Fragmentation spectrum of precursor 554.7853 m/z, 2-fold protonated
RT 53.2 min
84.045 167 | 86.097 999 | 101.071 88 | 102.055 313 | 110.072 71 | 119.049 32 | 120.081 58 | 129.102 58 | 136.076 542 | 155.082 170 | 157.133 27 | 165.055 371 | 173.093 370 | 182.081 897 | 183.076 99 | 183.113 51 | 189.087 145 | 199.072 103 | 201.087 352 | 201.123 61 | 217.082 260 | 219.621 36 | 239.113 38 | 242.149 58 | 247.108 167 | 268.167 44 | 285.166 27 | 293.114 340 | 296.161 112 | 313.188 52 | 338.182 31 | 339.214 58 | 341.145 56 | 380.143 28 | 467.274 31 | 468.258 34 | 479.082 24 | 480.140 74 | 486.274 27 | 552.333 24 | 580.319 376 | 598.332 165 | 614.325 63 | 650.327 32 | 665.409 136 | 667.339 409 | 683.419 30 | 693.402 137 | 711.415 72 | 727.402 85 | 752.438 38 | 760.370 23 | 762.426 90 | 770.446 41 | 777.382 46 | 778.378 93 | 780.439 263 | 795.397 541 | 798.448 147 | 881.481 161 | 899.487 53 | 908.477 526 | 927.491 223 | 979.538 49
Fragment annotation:
182.081: y1 +Y
667.339: y5
795.397: y6 +Q
908.477: y7 +L
201.087: b2 +EA
598.332: b5 +LQR
711.415: b6 +I
798.448: b7 +S
927.491: b8 +E
293.114: y2-H2O
380.143: y3-H2O
778.378: y6-NH3
183.076: b2-H2O
296.161: b3-H2O
580.319: b5-H2O
693.402: b6-H2O
780.439: b7-H2O
102.055: a1
173.093: a2
683.419: a6
183.113: int. IS-H2O
189.087: int. SE-CO
199.072: int. SE-H2O
201.123: int. IS
217.082: int. SE
242.149: int. LQ
285.166: int. QR
313.188: int. ALQ
84.045: immonium E-H2O
86.097: immonium L/I
101.071: immonium Q
136.076: immonium Y
Assignment: EALQRISEY
Probability: 0.99
Modified residues: none | Error: +0.0 ppm | Explained intensity: 78% | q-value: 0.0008 | Protein: Probable ATP-dependent RNA helicase DDX46 (DDX46, Q7L014) | Species: Homo sapiens

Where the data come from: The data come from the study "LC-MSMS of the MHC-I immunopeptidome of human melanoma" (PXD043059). Sampled organism(s): Homo sapiens. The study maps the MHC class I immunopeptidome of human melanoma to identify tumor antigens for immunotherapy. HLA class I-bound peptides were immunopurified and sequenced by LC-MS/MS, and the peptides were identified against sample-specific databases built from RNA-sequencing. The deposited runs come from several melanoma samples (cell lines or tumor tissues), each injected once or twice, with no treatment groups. Recorded for this sample: extract: MHC class I immunoprecipitated peptides. No digest: the peptides were measured without adding a protease. Acquisition was done on orbitrap.